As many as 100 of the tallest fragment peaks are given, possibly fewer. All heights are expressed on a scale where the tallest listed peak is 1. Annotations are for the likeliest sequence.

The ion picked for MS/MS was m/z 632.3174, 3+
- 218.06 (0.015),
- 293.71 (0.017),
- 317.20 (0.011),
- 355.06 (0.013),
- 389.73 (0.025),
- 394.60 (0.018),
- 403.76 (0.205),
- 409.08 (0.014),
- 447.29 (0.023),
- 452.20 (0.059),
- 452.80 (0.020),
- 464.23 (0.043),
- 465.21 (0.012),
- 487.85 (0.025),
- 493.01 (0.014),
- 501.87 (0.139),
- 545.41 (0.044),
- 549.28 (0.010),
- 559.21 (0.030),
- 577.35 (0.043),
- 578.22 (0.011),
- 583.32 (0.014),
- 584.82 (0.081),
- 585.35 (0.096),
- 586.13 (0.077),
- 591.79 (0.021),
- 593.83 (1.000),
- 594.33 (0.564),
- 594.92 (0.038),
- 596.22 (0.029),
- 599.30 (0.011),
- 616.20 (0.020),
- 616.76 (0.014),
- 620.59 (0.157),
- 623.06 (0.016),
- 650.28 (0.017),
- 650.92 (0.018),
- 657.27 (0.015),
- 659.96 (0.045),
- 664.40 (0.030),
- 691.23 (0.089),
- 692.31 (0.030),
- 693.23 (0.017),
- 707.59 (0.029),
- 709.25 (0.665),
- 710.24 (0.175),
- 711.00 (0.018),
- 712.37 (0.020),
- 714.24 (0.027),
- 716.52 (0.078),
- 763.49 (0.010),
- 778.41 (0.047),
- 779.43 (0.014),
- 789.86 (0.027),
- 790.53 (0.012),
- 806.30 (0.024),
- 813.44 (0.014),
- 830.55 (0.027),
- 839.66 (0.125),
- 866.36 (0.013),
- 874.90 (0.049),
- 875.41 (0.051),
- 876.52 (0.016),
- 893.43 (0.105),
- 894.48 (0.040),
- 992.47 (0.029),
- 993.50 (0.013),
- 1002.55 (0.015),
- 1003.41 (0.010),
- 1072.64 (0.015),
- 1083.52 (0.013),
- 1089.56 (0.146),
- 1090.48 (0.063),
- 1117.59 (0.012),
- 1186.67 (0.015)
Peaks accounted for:
  464.23 y4
  577.35 y5
  664.40 y6
  778.41 y7
  389.73 y7++
  893.43 y8
  992.47 y9
  1089.56 y10
  545.41 y10++
  593.83 y11++
  596.22 b5
  709.25 b6
  806.30 b7
  403.76 b7++
  452.20 b8++
  501.87 b9++
  559.21 b10++
  659.96 b12++
  716.52 b13++
  789.86 b14++
  839.66 b15++
  487.85 y9-H2O++
  584.82 y11-H2O++
  691.23 b6-H2O
  830.55 b15-H2O++
  465.21 y4 13C
  578.22 y5 13C
  692.31 b6-H2O 13C
  710.24 b6 13C
  779.43 y7 13C
  894.48 y8 13C
  993.50 y9 13C
  1090.48 y10 13C
Peptide matches:
1. EHCPELPPVDNSIFVAK: high, 99%
Formula: C85H131N21O26S
Matched intensity: 69%
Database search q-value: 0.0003
Protein match: C4b-binding protein beta chain (C4BPB, P20851)
Species: Homo sapiens
Precursor neutral mass: 1893.930 Da

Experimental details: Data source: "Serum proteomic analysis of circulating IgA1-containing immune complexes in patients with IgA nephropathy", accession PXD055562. Taxon: Homo sapiens. The protease used was trypsin. These spectra were measured on LTQ Orbitrap Velos. Fragment m/z values are accurate only to about 0.5.